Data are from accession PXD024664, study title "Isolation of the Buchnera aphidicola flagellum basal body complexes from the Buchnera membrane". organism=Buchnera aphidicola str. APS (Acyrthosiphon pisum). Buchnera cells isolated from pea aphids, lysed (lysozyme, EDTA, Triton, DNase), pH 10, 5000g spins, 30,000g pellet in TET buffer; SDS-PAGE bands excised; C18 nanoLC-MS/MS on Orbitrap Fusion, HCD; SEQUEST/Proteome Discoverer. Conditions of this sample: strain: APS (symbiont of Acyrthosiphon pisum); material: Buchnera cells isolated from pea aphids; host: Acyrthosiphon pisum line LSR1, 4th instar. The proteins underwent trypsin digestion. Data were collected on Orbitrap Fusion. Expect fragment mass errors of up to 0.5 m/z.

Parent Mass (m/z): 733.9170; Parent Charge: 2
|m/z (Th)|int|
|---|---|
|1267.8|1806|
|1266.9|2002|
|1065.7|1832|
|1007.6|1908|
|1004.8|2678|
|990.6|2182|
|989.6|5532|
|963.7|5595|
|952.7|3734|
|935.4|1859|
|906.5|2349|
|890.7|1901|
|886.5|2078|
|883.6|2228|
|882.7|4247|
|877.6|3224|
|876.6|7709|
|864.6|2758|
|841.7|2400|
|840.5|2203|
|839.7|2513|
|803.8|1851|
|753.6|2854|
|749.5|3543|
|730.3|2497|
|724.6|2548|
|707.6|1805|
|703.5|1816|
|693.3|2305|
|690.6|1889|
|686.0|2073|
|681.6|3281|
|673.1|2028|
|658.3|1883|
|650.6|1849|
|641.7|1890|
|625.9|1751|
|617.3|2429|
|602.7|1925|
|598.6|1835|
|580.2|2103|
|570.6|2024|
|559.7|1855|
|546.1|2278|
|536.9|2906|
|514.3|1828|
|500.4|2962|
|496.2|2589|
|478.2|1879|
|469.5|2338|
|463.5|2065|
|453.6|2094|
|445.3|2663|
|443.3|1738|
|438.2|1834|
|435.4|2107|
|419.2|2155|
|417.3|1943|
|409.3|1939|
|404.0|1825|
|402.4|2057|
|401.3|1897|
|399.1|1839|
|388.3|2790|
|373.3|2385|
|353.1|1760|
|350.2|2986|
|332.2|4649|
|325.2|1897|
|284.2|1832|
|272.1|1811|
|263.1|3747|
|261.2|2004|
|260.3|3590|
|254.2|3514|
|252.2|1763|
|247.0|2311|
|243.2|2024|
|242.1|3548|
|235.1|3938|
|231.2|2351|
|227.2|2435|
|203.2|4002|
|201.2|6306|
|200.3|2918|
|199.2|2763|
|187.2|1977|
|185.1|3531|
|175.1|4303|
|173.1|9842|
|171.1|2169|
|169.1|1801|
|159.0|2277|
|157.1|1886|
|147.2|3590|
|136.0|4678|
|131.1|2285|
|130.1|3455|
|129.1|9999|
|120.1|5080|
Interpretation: DFSIKPFATTVIK
Reliability: 0.99
Other candidates: n/a
Modifications: none | Chemical formula: C70H111N15O19 | Backbone bonds with an ion: 8 of 12 | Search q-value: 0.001 | Protein match: Phosphopentomutase (deoB, P57607) | Protein positions: 232-244 | Observed mass: 1465.819 Da | Order not fixed by the main ion series: D1-F2, P6-A8, T10-V11
Identified fragments: Imm-F at 120.1; y1-18 at 129.1; y1 at 147.2; a2 at 235.1; y2 at 260.3; b2 at 263.1; b3-18 at 332.2; b3 at 350.2; a4 at 435.4; y4-17 at 443.3; b4-18 at 445.3; y8 at 876.6; y8 isotope at 877.6; b8 at 906.5; y9 at 1004.8; b9 at 1007.6